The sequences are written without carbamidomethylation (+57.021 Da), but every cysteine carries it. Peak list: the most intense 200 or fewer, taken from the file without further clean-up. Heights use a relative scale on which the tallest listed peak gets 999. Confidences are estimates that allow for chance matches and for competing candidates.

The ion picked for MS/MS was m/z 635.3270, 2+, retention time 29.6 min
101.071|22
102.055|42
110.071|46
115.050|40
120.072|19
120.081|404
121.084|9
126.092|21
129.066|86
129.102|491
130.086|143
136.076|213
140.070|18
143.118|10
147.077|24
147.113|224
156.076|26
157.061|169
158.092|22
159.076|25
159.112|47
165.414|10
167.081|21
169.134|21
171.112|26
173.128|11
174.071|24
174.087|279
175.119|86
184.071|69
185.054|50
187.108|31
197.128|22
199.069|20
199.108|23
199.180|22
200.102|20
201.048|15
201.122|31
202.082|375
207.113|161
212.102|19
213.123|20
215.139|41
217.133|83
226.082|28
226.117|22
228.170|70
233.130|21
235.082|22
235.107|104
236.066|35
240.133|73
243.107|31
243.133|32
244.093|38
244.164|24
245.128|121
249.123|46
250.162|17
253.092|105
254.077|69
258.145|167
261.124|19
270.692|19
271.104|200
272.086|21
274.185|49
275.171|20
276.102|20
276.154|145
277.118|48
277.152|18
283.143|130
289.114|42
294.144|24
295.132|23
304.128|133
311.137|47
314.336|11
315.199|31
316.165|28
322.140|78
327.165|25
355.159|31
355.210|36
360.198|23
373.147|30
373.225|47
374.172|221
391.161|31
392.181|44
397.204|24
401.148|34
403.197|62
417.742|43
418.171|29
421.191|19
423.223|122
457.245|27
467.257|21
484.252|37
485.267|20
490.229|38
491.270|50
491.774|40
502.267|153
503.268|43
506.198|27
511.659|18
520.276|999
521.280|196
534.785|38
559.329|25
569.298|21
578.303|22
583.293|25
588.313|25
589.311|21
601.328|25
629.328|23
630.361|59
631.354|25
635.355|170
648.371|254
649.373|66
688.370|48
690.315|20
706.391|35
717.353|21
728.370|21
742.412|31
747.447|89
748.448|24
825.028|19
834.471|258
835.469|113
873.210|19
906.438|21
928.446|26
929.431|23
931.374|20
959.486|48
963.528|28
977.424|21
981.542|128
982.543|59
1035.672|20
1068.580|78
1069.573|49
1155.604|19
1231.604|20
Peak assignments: [(147.113, "y1 +K"), (276.154, "y2 +E"), (423.223, "y3 +F"), (520.276, "y4 +P"), (648.371, "y5 +K"), (747.447, "y6 +V"), (834.471, "y7 +S"), (417.742, "y7^2"), (981.542, "y8 +F"), (491.270, "y8^2"), (1068.580, "y9 +S"), (534.785, "y9^2"), (1155.604, "y10 +S"), (578.303, "y10^2"), (202.082, "b2 +NS"), (289.114, "b3 +S"), (129.102, "y1-H2O"), (130.086, "y1-NH3"), (258.145, "y2-H2O"), (502.267, "y4-H2O"), (630.361, "y5-H2O"), (631.354, "y5-NH3"), (963.528, "y8-H2O"), (569.298, "y10-H2O^2"), (184.071, "b2-H2O"), (185.054, "b2-NH3"), (271.104, "b3-H2O"), (272.086, "b3-NH3"), (418.171, "b4-H2O"), (174.087, "a2"), (261.124, "a3"), (159.112, "internal-SV-CO"), (187.108, "internal-SV"), (207.113, "internal-SF-CO"), (217.133, "internal-PF-CO"), (228.170, "internal-VK"), (235.107, "internal-SF"), (245.128, "internal-PF"), (249.123, "internal-FE-CO"), (277.118, "internal-FE"), (304.128, "internal-SSF-H2O"), (322.140, "internal-SSF"), (373.225, "internal-KPF"), (374.172, "internal-PFE"), (102.055, "imm. E"), (120.081, "imm. F"), (121.084, "imm. F iso1"), (491.774, "y8^2 iso1"), (503.268, "y4-H2O iso1"), (521.280, "y4 iso1"), (649.373, "y5 iso1"), (748.448, "y6 iso1"), (835.469, "y7 iso1"), (982.543, "y8 iso1")]
Interpretation: NSSFSVKPFEK (confidence 99%)
Mods: none
Elemental formula: C58H88N14O18
Monoisotopic mass: 1268.6401 Da
Precursor mass error: -0.5 ppm
Backbone bonds with an ion: 10 of 10
Order not shown by the fragments: none

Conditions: Sample details: run type: standard. Fragmentation: HCD. The sample consists of synthetic peptides.